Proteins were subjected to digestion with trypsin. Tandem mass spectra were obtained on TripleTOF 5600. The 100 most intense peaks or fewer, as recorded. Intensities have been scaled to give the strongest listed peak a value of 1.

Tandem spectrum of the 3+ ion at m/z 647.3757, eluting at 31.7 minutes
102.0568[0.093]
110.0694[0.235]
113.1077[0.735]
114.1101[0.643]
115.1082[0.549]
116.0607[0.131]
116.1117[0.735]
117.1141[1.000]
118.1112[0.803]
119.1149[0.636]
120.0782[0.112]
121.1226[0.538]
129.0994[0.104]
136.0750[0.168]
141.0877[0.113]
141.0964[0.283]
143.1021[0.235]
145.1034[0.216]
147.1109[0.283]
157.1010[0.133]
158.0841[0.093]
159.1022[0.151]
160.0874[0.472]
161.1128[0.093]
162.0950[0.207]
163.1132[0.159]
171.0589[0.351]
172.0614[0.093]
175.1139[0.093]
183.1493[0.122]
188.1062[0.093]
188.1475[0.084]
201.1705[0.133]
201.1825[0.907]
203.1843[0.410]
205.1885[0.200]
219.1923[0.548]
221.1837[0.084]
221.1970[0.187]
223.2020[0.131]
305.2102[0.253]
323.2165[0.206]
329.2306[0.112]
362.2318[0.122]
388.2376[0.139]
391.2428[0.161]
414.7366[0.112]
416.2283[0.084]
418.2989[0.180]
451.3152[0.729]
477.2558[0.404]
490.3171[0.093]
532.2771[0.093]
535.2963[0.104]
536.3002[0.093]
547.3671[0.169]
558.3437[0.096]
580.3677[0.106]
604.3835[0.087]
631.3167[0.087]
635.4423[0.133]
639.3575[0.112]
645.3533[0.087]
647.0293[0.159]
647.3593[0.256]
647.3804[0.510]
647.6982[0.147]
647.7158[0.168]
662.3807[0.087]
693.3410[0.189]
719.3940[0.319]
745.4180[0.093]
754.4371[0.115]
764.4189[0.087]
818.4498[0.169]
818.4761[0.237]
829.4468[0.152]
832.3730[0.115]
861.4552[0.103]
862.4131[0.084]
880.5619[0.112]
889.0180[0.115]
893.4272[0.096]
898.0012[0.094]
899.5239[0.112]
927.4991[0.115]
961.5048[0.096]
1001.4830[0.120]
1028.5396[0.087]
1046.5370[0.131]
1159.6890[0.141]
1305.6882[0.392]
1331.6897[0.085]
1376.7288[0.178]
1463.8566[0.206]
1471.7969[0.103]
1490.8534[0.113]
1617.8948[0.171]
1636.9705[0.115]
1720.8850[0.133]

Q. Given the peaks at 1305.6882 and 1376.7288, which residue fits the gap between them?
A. The gap comes to 71.0406. The residue that fits is alanine (A), residue mass 71.0371.

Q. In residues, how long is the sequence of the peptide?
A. 12 residues in total.

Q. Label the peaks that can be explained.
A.
ion	m/z
y1	451.3152
y3	635.4423
y10	1463.8566
b1	362.2318
b2	477.2558
b4	693.3410
b7^2	532.2771
b9	1305.6882
b10	1376.7288
b11^2	745.4180
y2-NH3	547.3671
b7-NH3	1046.5370
b11-H2O	1471.7969
p^3	647.3804
tag ion	305.2102
tag reporter	113.1077
tag reporter	114.1101
tag reporter	115.1082
tag reporter	116.1117
tag reporter	117.1141
tag reporter	118.1112
tag reporter	119.1149
tag reporter	121.1226
p^3 13C	647.7158

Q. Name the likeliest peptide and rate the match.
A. [iTRAQ8plex]-GDTDRLTLEALK[iTRAQ8plex] (prob. 0.95)

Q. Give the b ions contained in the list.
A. b1, b2, b4, b7, b9, b10 and b11.

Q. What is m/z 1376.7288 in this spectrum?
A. m/z 1376.7288: b10, the first 10 residues (GDTDRLTLEA), charge 1+.